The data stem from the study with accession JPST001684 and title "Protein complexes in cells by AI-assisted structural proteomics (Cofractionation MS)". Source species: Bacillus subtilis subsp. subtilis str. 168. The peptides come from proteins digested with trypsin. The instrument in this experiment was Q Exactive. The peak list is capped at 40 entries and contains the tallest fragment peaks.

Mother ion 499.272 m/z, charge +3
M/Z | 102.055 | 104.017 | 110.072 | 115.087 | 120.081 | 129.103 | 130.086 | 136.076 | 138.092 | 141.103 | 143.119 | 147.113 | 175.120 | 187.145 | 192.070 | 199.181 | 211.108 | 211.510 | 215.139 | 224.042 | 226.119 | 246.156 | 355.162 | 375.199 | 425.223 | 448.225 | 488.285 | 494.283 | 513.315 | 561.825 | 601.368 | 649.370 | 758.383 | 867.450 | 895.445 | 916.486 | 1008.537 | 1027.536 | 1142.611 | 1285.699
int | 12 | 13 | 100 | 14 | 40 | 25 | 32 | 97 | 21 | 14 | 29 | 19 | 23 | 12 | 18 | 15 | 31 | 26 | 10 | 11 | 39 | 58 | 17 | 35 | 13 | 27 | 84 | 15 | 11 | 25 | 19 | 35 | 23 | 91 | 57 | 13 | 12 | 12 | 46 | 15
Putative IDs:
- IN[Ammonia-loss]YLRDHLIEAR, probability 75%
Measured neutral mass: 1494.794 Da
Peak assignments:
immonium E	102.06
immonium H	110.07
immonium Y	136.08
y1	175.12
b2	211.11
y2	246.16
y3	375.20
b7++	448.23
y4	488.29
y9++	561.83
y5	601.37
b6	758.38
a7	867.45
b7	895.45
b8	1008.54
y10	1285.70